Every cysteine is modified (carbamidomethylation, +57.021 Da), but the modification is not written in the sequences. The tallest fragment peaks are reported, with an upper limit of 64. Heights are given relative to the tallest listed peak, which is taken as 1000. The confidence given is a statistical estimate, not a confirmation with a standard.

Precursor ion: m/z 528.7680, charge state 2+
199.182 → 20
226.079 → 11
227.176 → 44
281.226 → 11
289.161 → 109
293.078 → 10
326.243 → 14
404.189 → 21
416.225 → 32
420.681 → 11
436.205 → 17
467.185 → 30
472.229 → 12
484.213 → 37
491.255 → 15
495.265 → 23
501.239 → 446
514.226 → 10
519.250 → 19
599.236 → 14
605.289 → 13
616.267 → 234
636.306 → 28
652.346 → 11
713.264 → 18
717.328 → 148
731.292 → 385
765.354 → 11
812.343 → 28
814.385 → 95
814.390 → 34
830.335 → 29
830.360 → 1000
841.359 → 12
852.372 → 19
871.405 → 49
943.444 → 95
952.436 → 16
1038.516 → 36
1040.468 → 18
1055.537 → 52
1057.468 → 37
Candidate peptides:
1. IIVDDPDNR - 99%
PTMs: none | Monoisotopic mass: 1055.5247 Da | Precursor error: -3.1 ppm | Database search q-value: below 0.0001 | Taxon: Akkermansia muciniphila | Observed mass: 1055.521 Da | Residues the ladder does not order: N8-R9
What each peak is: 830.360 y7 | 501.239 y4 | 731.292 y6 | 616.267 y5 | 289.161 y2 | 943.444 y8 | 227.176 b2 | 484.213 y4-NH3 | 812.343 y7-H2O | 404.189 y3 | 199.182 a2 | 326.243 b3 | 599.236 y5-NH3 | 472.229 y8++

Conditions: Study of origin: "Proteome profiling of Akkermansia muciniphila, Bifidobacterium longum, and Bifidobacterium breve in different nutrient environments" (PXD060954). Sample origin: Akkermansia muciniphila ATCC BAA-835. Conditions of this sample: strain: ATCC BAA-835; treatment: monoculture; medium: BHI base medium; material: cell pellet; time: 24 h. Digestion: trypsin. Instrument | timsTOF Pro.